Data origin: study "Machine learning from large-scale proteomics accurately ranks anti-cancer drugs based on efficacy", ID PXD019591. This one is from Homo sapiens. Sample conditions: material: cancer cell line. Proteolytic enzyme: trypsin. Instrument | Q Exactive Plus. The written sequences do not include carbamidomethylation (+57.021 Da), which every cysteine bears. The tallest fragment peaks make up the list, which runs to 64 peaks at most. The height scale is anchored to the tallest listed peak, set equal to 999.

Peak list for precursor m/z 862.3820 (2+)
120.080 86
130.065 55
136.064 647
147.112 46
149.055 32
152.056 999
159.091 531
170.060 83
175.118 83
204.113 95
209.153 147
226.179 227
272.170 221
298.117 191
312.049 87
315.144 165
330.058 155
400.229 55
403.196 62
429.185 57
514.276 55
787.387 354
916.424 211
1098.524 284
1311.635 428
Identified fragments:
W immonium	159.091
y(1)	175.118
y(2)	272.170
b(2)-NH3	298.117
b(2)	315.144
y(3)	400.229
b(3)	429.185
y(4)	514.276
y(6)	787.387
y(7)	916.424
y(9)-H3PO4	1098.524
y(11)-H3PO4	1311.635
Ranking:
* WQNVS[+79.9663]LESWNQPR, 99%
Elemental formula: C73H107N22O25P
Calculated monoisotopic mass: 1722.7515 Da
Explained intensity: 49%
Bonds covered: 8 of 12
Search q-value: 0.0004
From protein: Junctional cadherin 5-associated protein (JCAD, Q9P266)
Position in protein: 181-193